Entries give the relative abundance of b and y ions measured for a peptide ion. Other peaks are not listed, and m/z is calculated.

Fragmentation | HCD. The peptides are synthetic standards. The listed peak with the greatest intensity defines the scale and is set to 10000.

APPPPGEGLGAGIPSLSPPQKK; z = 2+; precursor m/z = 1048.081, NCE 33
<peaks>
169.097;5464 = b2
266.150;3145 = b3
275.208;554 = y2
363.203;1561 = b4
500.319;1118 = y4
597.372;10000 = y5
646.320;273 = b7
684.404;1578 = y6
816.425;480 = b9
866.983;1589 = y18++
915.510;6748 = y19++
964.036;9712 = y20++
981.573;5562 = y9
1001.505;301 = b12
1012.562;4053 = y21++
1114.589;727 = b13
1151.678;1073 = y11
1279.737;1205 = y13
1635.906;547 = y17
1732.959;1599 = y18
1830.012;1620 = y19
1927.065;1404 = y20
</peaks>

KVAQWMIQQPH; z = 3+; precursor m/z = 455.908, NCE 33
<peaks>
156.077;10000 = y1
228.171;202 = b2
253.130;9253 = y2
299.208;258 = b3
307.176;340 = b5++
311.669;233 = y5++
381.188;739 = y3
427.266;1047 = b4
509.247;1231 = y4
613.346;2312 = b5
622.331;2048 = y5
744.386;1173 = b6
753.371;404 = y6
857.470;150 = b7
</peaks>

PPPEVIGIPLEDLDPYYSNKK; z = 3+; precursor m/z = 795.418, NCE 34
<peaks>
147.113;792 = y1
195.113;1028 = b2
275.208;641 = y2
389.251;959 = y3
421.208;1646 = b4
450.235;5977 = y7++
476.283;2522 = y4
507.748;665 = y8++
520.277;3389 = b5
564.290;101 = y9++
621.804;315 = y10++
633.361;3015 = b6
639.346;2708 = y5
690.382;5674 = b7
742.867;164 = y12++
791.393;1938 = y13++
802.409;1509 = y6
803.466;9995 = b8
899.462;10000 = y7
1013.603;619 = b10
1014.489;2637 = y8
1127.573;884 = y9
1142.646;209 = b11
1242.600;1260 = y10
1257.672;953 = b12
1371.643;1224 = y11
1484.727;449 = y12
1485.784;887 = b14
1581.780;896 = y13
</peaks>

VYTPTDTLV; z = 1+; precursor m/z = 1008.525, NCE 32
<peaks>
231.170;650 = y2
263.139;3813 = b2
332.218;225 = y3
364.187;2295 = b3
447.245;168 = y4
461.239;282 = b4
548.293;145 = y5
645.345;10000 = y6
677.314;640 = b6
746.393;2449 = y7
778.362;914 = b7
891.446;581 = b8
</peaks>

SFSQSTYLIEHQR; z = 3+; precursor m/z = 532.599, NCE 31
<peaks>
175.119;1624 = y1
220.622;441 = y3++
235.108;6196 = b2
303.178;2014 = y2
322.140;749 = b3
341.685;911 = y5++
398.227;1316 = y6++
440.236;5176 = y3
450.198;88 = b4
479.759;2288 = y7++
530.283;2017 = y8++
569.279;10000 = y4
573.799;6602 = y9++
637.828;1305 = y10++
681.344;9629 = y11++
682.363;8975 = y5
754.878;268 = y12++
795.447;6523 = y6
801.341;77 = b7
958.510;3787 = y7
1059.558;2622 = y8
1146.590;4973 = y9
</peaks>

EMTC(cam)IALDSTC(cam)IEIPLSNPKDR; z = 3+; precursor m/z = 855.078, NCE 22
<peaks>
175.119;253 = y1
261.090;833 = b2
358.688;142 = y6++
362.138;541 = b3
463.756;2465 = y8++
515.294;196 = y4
520.298;417 = y9++
522.169;678 = b4
584.820;317 = y10++
635.253;956 = b5
641.362;211 = y11++
706.290;854 = b6
721.377;463 = y12++
771.901;592 = y13++
815.417;2130 = y14++
819.374;862 = b7
872.930;5225 = y15++
926.505;2218 = y8
929.472;4431 = y16++
934.401;278 = b8
964.991;10000 = y17++
1021.533;2849 = y18++
1101.548;1223 = y19++
1152.072;2014 = y20++
1168.632;225 = y10
</peaks>

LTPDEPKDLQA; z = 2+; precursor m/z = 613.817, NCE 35
<peaks>
215.139;4692 = b2
218.114;1536 = y2
331.198;370 = y3
446.225;131 = y4
448.722;501 = b8++
506.751;2238 = y9++
574.320;881 = y5
671.372;10000 = y6
800.415;1702 = y7
896.436;292 = b8
915.442;2493 = y8
1009.520;136 = b9
1012.495;3069 = y9
</peaks>

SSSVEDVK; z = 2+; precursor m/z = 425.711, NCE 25
<peaks>
147.113;1259 = y1
175.071;3940 = b2
246.181;2825 = y2
262.103;192 = b3
295.163;120 = y5++
338.679;562 = y6++
361.208;567 = y3
382.195;424 = y7++
490.251;2913 = y4
589.319;2435 = y5
605.241;146 = b6
676.351;10000 = y6
763.383;1365 = y7
</peaks>

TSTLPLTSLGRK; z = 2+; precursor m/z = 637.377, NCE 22
<peaks>
147.113;166 = y1
189.087;299 = b2
290.135;1927 = b3
303.214;51 = y2
331.203;123 = y6++
360.235;302 = y3
403.219;1764 = b4
436.272;2690 = y8++
473.319;156 = y4
492.814;1198 = y9++
500.271;157 = b5
543.338;1942 = y10++
560.352;643 = y5
564.325;133 = b11++
586.854;484 = y11++
613.356;223 = b6
661.399;750 = y6
714.403;75 = b7
774.483;379 = y7
871.536;10000 = y8
984.620;271 = y9
1085.668;309 = y10
1127.642;120 = b11
</peaks>

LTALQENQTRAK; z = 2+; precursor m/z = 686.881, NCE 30
<peaks>
147.113;707 = y1
215.139;2598 = b2
218.150;967 = y2
286.176;3755 = b3
374.251;952 = y3
399.260;1738 = b4
475.299;1738 = y4
487.754;1746 = y8++
527.319;644 = b5
544.296;4968 = y9++
578.309;345 = b10++
579.815;8374 = y10++
603.357;1226 = y5
613.828;486 = b11++
630.339;5840 = y11++
656.361;668 = b6
717.400;4609 = y6
846.443;8330 = y7
898.463;140 = b8
974.501;10000 = y8
999.511;198 = b9
1087.585;3027 = y9
1155.612;657 = b10
1158.623;3904 = y10
1226.649;469 = b11
1259.670;393 = y11
</peaks>

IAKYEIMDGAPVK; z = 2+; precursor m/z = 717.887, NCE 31
<peaks>
147.113;4258 = y1
185.128;1359 = b2
246.181;496 = y2
313.223;1909 = b3
343.234;7412 = y3
414.271;571 = y4
471.293;4543 = y5
476.287;3293 = b4
586.320;1846 = y6
605.329;1714 = b5
625.826;9595 = y11++
661.345;4526 = y12++
830.444;3467 = y8
849.454;340 = b7
959.487;5957 = y9
1122.550;10000 = y10
1250.645;1146 = y11
1288.661;495 = b12
</peaks>

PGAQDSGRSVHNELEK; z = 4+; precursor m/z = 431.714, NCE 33
<peaks>
147.113;5352 = y1
155.081;2524 = b2
226.119;1709 = b3
276.155;2717 = y2
316.666;217 = y5++
354.177;1349 = b4
364.844;2563 = b11+++
385.196;2009 = y6++
389.239;3137 = y3
402.859;6982 = b12+++
419.218;5786 = y11+++
428.699;3779 = b9++
445.873;10000 = b13+++
457.560;447 = y12+++
469.204;3916 = b5
478.233;6040 = b10++
483.567;1346 = b14+++
500.246;1948 = y13+++
518.282;1797 = y4
523.925;1714 = y14+++
526.582;1085 = b15+++
542.933;3291 = y15+++
546.763;4062 = b11++
584.807;1270 = y10++
603.784;2225 = b12++
628.323;3799 = y11++
632.325;4487 = y5
668.305;4150 = b13++
685.837;8159 = y12++
724.847;431 = b14++
749.866;4065 = y13++
769.384;765 = y6
856.391;380 = b9
955.459;983 = b10
1206.561;208 = b12
</peaks>

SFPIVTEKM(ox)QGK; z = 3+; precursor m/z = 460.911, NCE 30
<peaks>
147.113;537 = y1
204.134;760 = y2
235.108;2235 = b2
332.193;530 = y3
419.210;1372 = y7++
468.745;4209 = y8++
479.228;1147 = y4
525.287;1997 = y9++
573.813;10000 = y10++
607.323;1118 = y5
736.366;1066 = y6
774.403;533 = b7
837.413;4526 = y7
936.482;5137 = y8
1049.566;580 = y9
</peaks>